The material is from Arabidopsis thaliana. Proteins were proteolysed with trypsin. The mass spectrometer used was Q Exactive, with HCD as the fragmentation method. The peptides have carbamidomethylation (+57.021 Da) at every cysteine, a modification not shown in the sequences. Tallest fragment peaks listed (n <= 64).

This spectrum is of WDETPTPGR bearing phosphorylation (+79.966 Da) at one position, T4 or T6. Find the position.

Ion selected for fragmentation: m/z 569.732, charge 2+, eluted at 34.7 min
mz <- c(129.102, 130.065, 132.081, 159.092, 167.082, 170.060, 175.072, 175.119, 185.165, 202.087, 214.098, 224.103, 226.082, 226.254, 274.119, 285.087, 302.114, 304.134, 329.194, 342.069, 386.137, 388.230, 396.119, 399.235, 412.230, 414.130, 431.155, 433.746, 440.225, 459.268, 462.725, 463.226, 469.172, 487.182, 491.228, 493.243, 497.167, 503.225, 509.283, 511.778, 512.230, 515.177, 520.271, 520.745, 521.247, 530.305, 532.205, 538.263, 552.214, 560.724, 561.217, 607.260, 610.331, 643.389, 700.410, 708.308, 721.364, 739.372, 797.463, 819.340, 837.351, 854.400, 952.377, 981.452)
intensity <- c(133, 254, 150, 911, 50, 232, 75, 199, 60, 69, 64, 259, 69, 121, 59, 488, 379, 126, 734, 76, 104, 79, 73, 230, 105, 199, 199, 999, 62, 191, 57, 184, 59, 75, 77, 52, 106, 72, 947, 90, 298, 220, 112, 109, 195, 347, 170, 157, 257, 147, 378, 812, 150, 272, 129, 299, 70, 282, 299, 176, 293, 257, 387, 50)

y5²⁺ at 304.134, b4 at 532.205 and y5 at 607.260: consistent with T6, not with T4. So it is T6: WDETPT[Phospho]PGR.

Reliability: 99%
Peak identities:
175.12 → y1 +R
329.19 → y3 +PG
607.26 → y5 +PT[Phospho]
304.13 → y5²⁺
708.31 → y6 +T
837.35 → y7 +E
952.38 → y8 +D
302.11 → b2 +WD
431.16 → b3 +E
532.21 → b4 +T
412.23 → y4-H3PO4
509.28 → y5-H3PO4
610.33 → y6-H3PO4
739.37 → y7-H3PO4
819.34 → y7-H2O
854.40 → y8-H3PO4
274.12 → a2
520.75 → precursor-H3PO4²⁺
560.72 → precursor-H2O²⁺
561.22 → precursor-NH3²⁺
159.09 → imm. W